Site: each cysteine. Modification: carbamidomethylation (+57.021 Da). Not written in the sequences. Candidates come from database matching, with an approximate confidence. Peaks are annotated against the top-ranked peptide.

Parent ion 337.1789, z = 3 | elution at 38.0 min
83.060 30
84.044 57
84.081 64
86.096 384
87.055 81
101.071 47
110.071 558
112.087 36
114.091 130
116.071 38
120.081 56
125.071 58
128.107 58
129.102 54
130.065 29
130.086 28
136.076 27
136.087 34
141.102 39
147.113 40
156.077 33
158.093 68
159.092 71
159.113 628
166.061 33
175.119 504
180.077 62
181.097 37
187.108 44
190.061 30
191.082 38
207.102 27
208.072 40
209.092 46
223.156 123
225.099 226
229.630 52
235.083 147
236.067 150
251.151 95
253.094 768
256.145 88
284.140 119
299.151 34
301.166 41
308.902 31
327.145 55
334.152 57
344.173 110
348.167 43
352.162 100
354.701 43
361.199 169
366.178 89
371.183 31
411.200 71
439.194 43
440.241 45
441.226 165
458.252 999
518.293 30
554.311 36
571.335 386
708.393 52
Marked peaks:
* 175.119 = y1
* 361.199 = y2
* 458.252 = y3
* 229.630 = y3++
* 571.335 = y4
* 708.393 = y5
* 354.701 = y5++
* 187.108 = b2
* 439.194 = b4
* 158.093 = y1-NH3
* 344.173 = y2-NH3
* 440.241 = y3-H2O
* 441.226 = y3-NH3
* 554.311 = y4-NH3
* 159.113 = a2
* 411.200 = a4
* 223.156 = int. HL-CO
* 225.099 = int. DH-CO
* 251.151 = int. HL
* 253.094 = int. DH
* 256.145 = int. PW-CO
* 284.140 = int. PW
* 352.162 = int. VDH
* 366.178 = int. DHL
* 86.096 = immonium L/I
* 110.071 = immonium H
* 112.087 = immonium R-NH3
* 159.092 = immonium W
Interpretation: SVDHLPWR [near certain, 99%]
Elemental formula: C46H68N14O12
Monoisotopic mass: 1008.5141 Da
Error: +0.7 ppm
Bonds covered: 6 of 7
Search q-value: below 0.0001
Protein match: Cleft lip and palate transmembrane protein 1 (Clptm1) protein (TGME49_205240, S8GDU1)
Position in protein: 655-662

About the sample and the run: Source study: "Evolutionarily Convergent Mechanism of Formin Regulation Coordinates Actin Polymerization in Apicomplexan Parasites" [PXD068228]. Biological source: Toxoplasma gondii ME49. Experimental condition: strain: ME49; extract: in-gel tryptic digest. Peptides were generated by digestion with trypsin. Acquisition instrument: Orbitrap Eclipse.